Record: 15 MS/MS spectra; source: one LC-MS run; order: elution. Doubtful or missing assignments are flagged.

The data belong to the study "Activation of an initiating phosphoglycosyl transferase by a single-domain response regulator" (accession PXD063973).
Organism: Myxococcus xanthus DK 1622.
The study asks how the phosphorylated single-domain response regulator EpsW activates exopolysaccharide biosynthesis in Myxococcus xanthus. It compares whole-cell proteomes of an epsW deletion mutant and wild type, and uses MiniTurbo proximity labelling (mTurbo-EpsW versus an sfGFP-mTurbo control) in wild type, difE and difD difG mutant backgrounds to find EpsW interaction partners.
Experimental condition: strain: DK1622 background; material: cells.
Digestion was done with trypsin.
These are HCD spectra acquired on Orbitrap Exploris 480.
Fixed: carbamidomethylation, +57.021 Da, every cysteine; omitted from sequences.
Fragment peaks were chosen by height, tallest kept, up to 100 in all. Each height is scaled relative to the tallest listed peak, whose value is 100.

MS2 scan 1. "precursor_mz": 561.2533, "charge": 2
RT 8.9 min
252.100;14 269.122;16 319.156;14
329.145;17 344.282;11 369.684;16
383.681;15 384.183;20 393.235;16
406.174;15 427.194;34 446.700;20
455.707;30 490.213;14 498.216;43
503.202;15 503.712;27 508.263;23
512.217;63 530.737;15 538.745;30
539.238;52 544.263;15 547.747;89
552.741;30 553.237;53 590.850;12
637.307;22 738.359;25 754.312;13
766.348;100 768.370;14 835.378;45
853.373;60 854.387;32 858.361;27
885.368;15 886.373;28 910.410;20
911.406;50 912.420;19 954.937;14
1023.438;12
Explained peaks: none
Interpretation: unassigned

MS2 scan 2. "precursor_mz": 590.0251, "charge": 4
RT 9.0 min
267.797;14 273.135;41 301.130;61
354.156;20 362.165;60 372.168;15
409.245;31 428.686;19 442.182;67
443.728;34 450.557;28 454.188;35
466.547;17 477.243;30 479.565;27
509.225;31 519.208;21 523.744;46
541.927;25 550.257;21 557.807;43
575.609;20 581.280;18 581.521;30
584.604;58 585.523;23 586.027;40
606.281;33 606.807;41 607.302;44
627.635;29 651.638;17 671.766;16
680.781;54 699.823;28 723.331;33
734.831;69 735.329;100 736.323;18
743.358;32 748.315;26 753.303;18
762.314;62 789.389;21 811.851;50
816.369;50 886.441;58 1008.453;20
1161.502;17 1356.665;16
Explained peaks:
m/z 477.243: y_5+
m/z 606.281: y_6+
m/z 606.807: y_12++
m/z 450.557: y_13+++
m/z 479.565: y_14+++
m/z 735.329: b_6+
m/z 1008.453: b_9+
m/z 743.358: b_14++
m/z 584.604: b_16+++
m/z 627.635: b_17+++
m/z 734.831: b_14-NH3++
m/z 585.523: p-H2O++++
Interpretation: ERYQSAGESHGLVAHEEASSGR [likely]

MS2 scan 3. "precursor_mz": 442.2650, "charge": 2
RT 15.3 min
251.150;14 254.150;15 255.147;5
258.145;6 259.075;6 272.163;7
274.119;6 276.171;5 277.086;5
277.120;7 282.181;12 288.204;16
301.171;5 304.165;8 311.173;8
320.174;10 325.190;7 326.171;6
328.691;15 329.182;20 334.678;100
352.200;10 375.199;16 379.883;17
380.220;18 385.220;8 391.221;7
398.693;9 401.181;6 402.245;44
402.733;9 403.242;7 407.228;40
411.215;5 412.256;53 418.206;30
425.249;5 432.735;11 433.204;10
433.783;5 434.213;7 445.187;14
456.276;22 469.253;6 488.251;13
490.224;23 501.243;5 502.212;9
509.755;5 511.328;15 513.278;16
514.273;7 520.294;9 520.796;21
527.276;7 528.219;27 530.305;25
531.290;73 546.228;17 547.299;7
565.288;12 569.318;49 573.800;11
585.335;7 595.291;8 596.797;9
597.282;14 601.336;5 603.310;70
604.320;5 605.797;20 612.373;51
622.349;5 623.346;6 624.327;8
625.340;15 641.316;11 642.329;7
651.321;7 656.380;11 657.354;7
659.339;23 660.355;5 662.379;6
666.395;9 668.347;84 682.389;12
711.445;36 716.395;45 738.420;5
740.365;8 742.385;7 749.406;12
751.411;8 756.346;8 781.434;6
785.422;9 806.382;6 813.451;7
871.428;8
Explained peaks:
m/z 412.256: y_4+
m/z 511.328: y_5+
m/z 612.373: y_6+
m/z 711.445: y_7+
m/z 272.163: b_3+
m/z 254.150: b_3-H2O+
m/z 622.349: b_7-H2O+
Interpretation: ATVTVPAPK [very likely]
Formula: C40H70N10O12; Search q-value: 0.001; From protein: Dihydrolipoamide acetyltransferase component of pyruvate dehydrogenase complex (MXAN_4217, Q1D4N1)

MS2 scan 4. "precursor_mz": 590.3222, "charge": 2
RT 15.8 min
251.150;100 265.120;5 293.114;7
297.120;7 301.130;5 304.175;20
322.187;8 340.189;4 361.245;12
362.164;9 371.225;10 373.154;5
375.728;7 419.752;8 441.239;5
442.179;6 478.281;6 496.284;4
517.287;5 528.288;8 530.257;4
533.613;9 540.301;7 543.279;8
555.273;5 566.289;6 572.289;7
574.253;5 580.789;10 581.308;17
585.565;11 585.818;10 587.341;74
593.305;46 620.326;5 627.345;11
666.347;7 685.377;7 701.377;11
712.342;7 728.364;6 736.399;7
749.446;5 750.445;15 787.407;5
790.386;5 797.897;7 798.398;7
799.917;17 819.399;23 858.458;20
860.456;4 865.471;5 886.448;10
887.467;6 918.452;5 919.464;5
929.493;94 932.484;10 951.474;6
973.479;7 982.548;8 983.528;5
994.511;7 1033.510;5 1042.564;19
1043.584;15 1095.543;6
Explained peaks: none
Interpretation: unassigned

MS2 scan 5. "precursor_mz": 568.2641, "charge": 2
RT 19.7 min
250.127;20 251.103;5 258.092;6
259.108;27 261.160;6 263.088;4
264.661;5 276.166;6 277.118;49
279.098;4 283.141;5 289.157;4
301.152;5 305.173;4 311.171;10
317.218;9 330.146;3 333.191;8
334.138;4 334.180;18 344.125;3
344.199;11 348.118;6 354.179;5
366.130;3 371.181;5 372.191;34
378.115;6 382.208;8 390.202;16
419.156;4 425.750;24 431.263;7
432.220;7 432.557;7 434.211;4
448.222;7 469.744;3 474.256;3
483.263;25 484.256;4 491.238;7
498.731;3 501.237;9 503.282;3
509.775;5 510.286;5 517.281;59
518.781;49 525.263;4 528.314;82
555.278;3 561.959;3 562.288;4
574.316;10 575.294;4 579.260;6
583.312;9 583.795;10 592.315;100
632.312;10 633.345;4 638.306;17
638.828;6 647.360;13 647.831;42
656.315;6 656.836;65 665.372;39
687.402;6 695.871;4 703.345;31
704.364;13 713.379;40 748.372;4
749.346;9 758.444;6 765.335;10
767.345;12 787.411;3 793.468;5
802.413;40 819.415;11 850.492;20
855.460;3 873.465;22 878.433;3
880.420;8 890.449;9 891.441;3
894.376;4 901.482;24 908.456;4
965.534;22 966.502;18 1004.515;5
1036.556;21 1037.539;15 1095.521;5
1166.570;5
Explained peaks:
m/z 276.166: y_2+
m/z 448.222: y_4+
m/z 579.260: y_5+
m/z 765.335: y_6+
m/z 894.376: y_7+
Interpretation: AVAEWMGDTR [toss-up]
Probably co-isolated: EFLEFADGKHPNVAK (3+), giving b_2+ 277.118, y_3+ 317.218, b_3+ 390.202, y_4+ 431.263, y_5+ 528.314, y_6+ 665.372, y_7+ 793.468, y_8+ 850.492, y_10+ 1036.556

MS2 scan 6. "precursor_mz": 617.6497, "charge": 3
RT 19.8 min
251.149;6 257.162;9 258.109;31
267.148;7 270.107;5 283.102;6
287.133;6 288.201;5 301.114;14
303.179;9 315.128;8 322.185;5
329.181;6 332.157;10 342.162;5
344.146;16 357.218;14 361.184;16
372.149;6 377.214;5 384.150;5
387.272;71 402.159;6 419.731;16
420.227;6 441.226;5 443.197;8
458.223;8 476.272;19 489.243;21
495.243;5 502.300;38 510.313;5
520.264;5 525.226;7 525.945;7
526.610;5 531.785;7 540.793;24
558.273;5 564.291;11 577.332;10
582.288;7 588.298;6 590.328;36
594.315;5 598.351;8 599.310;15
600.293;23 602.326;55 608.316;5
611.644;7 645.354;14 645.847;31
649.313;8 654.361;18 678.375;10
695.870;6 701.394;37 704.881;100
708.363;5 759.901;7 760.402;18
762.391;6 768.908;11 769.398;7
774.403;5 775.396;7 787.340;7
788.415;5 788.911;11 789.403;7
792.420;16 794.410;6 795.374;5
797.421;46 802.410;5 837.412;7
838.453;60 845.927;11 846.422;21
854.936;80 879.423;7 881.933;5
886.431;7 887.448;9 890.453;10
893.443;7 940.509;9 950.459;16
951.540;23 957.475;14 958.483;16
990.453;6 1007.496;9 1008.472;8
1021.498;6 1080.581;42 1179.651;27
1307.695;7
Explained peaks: none
Interpretation: unknown
Seems to contain ions of: GVLHTTGGYAVNTSLTTR (3+), giving y_3+ 377.214, y_5+ 577.332, y_6+ 678.375, y_7+ 792.420, b_10+ 957.475

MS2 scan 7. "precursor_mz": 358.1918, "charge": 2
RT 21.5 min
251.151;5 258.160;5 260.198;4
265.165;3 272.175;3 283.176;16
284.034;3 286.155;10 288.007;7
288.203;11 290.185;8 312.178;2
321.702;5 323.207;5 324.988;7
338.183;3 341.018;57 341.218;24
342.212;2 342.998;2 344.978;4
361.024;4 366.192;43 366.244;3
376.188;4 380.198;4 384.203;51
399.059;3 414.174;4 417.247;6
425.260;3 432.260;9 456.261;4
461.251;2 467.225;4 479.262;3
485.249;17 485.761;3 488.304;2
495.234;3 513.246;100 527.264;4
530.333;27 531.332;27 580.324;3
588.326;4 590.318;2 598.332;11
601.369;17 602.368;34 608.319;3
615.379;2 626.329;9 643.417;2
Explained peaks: none
Interpretation: unknown

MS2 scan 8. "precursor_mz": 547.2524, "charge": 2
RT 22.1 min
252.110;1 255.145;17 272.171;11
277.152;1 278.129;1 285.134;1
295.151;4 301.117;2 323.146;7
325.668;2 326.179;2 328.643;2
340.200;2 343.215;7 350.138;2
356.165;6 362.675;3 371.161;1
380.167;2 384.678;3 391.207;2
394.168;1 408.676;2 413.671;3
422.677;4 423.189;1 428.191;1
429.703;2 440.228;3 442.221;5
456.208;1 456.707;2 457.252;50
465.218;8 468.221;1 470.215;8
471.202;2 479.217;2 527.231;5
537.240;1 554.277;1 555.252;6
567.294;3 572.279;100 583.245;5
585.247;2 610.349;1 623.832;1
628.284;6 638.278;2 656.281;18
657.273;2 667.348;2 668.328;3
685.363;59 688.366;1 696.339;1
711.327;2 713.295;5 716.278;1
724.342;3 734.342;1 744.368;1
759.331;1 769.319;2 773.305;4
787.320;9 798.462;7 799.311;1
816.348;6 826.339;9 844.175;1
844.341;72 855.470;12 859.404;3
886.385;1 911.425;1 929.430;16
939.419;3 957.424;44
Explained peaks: none
Interpretation: no peptide assigned
Seems to contain ions of: AGGHFGEMGLIDNAPR (3+), giving y_2+ 272.171, b_4+ 323.146, y_4+ 457.252, b_5+ 470.215, y_5+ 572.279, b_7+ 656.281, y_6+ 685.363, b_8+ 787.320, b_9+ 844.341, y_8+ 855.470, b_10+ 957.424

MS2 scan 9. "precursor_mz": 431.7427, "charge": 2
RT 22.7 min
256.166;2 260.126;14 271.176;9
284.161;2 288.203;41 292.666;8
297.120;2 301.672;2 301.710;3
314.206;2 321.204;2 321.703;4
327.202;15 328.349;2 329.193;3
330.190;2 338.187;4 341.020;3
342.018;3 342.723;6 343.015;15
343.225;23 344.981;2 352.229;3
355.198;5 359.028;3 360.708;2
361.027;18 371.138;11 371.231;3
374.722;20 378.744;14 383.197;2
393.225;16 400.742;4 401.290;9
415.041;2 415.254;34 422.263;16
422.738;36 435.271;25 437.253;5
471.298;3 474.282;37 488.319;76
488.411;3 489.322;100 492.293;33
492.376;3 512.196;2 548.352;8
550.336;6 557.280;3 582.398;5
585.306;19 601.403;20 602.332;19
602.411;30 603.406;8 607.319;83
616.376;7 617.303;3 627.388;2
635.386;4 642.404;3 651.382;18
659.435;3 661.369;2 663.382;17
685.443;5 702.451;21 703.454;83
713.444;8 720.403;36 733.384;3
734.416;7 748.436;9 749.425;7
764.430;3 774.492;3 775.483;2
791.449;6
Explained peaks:
m/z 393.225: y_3+
m/z 492.293: y_4+
m/z 607.319: y_5+
m/z 720.403: y_6+
m/z 360.708: y_6++
m/z 791.449: y_7+
m/z 256.166: b_3+
m/z 474.282: y_4-H2O+
m/z 422.738: p-H2O++
Interpretation: AAIDVFAR [likely]
Probably co-isolated: SATISLLR (2+), giving b_3+ 260.126, y_2+ 288.203, y_3+ 401.290, y_4+ 488.319, y_5+ 601.403, y_6+ 702.451

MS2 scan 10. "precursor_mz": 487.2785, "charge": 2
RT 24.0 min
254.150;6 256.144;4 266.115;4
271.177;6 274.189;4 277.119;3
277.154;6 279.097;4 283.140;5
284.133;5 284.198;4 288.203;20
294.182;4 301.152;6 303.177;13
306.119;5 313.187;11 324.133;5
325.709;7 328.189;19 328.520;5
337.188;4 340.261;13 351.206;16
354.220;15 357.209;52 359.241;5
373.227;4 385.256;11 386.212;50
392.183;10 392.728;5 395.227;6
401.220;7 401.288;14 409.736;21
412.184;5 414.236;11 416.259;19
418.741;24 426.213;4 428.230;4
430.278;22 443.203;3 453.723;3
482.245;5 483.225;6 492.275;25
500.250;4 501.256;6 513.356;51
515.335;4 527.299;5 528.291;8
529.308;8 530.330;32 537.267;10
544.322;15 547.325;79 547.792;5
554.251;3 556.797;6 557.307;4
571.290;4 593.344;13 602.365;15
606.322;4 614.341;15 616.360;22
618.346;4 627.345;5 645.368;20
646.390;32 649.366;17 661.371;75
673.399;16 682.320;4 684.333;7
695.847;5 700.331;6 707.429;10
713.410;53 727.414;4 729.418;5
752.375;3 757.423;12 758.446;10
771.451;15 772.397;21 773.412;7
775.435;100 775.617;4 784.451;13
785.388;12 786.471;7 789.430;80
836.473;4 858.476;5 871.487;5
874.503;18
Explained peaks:
m/z 288.203: y_2+
m/z 401.288: y_3+
m/z 530.330: y_4+
m/z 661.371: y_5+
m/z 789.430: y_6+
m/z 313.187: b_3+
m/z 271.177: y_2-NH3+
m/z 772.397: y_6-NH3+
m/z 386.212: y_6-H2O++
m/z 426.213: b_4-H2O+
Interpretation: ALQMEIIR [very likely]
Formula: C42H76N12O12S; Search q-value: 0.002; From protein: histidine kinase (MXAN_0733, Q1DEC4)
Probably co-isolated: QATGAAAELTQLAGR (3+), giving b_3+ 301.152, y_3+ 303.177, y_4+ 416.259, b_6+ 500.250, y_5+ 544.322, y_6+ 645.368, b_8+ 700.331

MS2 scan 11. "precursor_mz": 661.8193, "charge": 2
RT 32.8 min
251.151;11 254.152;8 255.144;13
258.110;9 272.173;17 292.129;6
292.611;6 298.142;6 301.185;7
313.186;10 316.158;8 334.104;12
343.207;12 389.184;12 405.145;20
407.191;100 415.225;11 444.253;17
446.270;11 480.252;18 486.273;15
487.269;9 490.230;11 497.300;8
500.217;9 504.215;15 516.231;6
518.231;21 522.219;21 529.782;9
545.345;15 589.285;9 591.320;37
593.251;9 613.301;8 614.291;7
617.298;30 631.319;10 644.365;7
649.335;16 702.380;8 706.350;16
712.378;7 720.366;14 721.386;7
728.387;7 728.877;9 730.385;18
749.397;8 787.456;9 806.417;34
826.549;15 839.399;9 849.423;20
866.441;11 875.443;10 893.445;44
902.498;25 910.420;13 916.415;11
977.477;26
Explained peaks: none
Interpretation: no peptide assigned
Seems to contain ions of: APFGLYAEQLSGSAFTAPR (3+), giving y_2+ 272.173, y_3+ 343.207, y_4+ 444.253, b_5+ 486.273, b_6+ 649.335, y_7+ 749.397, y_8+ 806.417, y_9+ 893.445, b_9+ 977.477

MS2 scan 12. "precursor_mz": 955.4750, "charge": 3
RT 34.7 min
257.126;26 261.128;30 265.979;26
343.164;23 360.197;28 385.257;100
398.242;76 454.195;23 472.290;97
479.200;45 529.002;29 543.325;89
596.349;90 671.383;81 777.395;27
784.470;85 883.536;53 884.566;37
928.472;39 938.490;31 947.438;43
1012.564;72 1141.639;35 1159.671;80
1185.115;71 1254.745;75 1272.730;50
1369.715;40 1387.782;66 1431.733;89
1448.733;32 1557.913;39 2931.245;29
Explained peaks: none
Interpretation: unidentified

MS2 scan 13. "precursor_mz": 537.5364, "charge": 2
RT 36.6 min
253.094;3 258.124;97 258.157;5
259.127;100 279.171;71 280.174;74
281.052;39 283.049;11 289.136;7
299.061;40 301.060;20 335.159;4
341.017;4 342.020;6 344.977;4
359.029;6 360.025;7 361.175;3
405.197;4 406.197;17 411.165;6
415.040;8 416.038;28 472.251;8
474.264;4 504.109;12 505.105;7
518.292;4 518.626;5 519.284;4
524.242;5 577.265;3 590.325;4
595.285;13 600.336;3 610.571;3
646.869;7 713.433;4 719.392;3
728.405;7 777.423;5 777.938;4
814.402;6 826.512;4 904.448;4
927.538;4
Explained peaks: none
Interpretation: not identified
Seems to contain ions of: SHADLAPYIDHTLLKPEAR (4+), giving b_4+ 411.165, y_4+ 472.251, b_6+ 595.285, y_6+ 713.433, y_7+ 826.512

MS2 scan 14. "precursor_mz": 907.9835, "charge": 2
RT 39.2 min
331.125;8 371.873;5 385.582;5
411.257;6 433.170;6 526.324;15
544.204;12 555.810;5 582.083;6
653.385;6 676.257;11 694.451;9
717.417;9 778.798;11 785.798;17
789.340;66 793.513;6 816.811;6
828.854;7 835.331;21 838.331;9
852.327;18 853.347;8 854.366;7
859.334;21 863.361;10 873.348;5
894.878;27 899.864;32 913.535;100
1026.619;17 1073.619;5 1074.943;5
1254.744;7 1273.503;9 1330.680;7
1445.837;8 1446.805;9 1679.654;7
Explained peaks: none
Interpretation: not identified

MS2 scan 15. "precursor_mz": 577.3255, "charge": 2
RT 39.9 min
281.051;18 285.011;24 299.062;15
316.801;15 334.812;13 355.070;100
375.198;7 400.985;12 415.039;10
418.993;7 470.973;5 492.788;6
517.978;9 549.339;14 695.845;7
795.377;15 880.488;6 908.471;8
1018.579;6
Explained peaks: none
Interpretation: no peptide assigned